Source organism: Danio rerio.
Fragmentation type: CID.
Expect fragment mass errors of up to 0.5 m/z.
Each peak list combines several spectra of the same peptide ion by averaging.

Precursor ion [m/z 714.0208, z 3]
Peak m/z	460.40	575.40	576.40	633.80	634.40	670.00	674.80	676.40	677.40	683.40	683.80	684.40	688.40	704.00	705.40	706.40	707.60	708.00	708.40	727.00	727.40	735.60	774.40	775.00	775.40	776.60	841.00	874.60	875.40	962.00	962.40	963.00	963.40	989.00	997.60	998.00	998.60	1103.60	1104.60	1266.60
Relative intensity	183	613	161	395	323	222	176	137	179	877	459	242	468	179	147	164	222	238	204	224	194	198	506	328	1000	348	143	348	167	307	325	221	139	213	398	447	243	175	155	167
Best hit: TELANM[+15.9949]INAEYVSLDELAK (0.90)
Elemental formula: C92H150N22O34S
Monoisotopic mass: 2139.0406 Da
Cleavages seen: 8 of 18
Residues the ladder does not order: T1-E10, E16-L17
Peak labels: [(460.40, "y4"), (575.40, "y5"), (688.40, "y6"), (775.40, "y7"), (874.60, "y8"), (1103.60, "b10"), (1266.60, "b11"), (633.80, "b11²⁺"), (683.40, "b12²⁺"), (727.00, "b13²⁺"), (841.00, "b15²⁺"), (962.40, "b17²⁺"), (997.60, "b18²⁺"), (774.40, "b14-H2O²⁺"), (676.40, "b6 or y12²⁺"), (708.00, "prec-H2O³⁺"), (576.40, "y5+i"), (776.60, "y7+i"), (875.40, "y8+i"), (1104.60, "b10+i")]